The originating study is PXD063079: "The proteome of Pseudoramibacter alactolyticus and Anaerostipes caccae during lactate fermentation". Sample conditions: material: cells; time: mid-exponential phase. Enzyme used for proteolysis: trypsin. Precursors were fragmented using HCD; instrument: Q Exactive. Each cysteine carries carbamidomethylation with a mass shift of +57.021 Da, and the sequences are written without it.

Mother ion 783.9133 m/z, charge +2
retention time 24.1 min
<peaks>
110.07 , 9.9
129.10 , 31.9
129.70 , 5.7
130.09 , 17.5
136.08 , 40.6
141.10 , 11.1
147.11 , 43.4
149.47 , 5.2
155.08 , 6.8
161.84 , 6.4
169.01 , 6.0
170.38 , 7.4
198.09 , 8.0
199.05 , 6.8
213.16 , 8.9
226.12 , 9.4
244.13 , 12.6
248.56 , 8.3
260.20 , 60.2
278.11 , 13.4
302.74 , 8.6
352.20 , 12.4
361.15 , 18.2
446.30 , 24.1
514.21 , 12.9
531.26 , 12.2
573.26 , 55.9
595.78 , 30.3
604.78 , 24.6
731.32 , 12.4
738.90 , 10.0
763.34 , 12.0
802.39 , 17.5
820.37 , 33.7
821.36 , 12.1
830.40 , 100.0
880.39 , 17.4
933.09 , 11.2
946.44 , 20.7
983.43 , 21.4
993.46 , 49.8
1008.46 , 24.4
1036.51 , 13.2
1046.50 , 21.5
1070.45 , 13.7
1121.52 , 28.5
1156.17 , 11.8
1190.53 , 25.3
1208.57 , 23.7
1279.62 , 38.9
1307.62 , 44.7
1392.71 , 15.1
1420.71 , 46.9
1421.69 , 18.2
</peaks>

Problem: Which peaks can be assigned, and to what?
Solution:
y1 +K: 147.11
y2 +L: 260.20
y4 +SV: 446.30
b5: 573.26
b7 +GT: 731.32
b8 +V: 830.40
b9 +Y: 993.46
b10 +Q: 1121.52
b11++ +S: 604.78
b12 +V: 1307.62
b13 +L: 1420.71
y1-H2O: 129.10
y1-NH3: 130.09
y13-H2O: 1392.71
b11-H2O: 1190.53
b11-H2O++: 595.78
a12: 1279.62
int VL: 213.16
immonium Y: 136.08

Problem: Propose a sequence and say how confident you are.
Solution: RTAEDGTVYQSVLK
Conf.: secure

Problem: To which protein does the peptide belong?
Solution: Trans-2-enoyl-CoA reductase [NADH] (fabV, B0MCC2, Anaerostipes caccae), residues 144 to 157.

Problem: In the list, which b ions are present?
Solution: b5, b7, b8, b9, b10, b11, b12 and b13.